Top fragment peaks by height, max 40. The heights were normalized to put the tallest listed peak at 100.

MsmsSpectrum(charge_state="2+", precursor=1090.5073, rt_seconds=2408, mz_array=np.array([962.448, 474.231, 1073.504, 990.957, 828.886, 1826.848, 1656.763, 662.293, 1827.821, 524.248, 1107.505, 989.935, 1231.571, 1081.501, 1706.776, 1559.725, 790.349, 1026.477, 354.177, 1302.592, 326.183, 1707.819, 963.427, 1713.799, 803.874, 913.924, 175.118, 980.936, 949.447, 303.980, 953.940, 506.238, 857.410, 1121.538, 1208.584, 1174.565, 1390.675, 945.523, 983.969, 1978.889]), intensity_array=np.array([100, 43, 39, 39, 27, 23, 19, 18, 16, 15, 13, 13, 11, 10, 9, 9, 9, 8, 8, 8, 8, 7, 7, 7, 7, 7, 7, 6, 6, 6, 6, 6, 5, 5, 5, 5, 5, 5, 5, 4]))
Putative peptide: GAAGPP(+15.99)GPP(+15.99)GSAGTP(+15.99)GLQGMP(+15.99)GER, 0.75
Measured neutral mass: 2179.000 Da
Annotation:
175.118	y1
326.183	a5
354.177	b5
474.231	y4
506.238	b7-H2O
524.248	b7
662.293	y6
790.349	y7
828.886	y17++
857.410	y18++
913.924	y19++
949.447	b12
953.940	y20-NH3++
962.448	y20++
990.957	y21++
1026.477	y22++
1073.504	y10
1081.501	prec-H2O++
1107.505	b14
1174.565	y11
1231.571	y12
1302.592	y13
1390.675	b17
1559.725	y16
1656.763	y17
1706.776	b20
1713.799	y18
1826.848	y19

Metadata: Sample organism: Bos taurus. Sample conditions: material: testes parenchyma. Proteins were cut into peptides with trypsin. The instrument was Q Exactive, and the fragmentation method was HCD.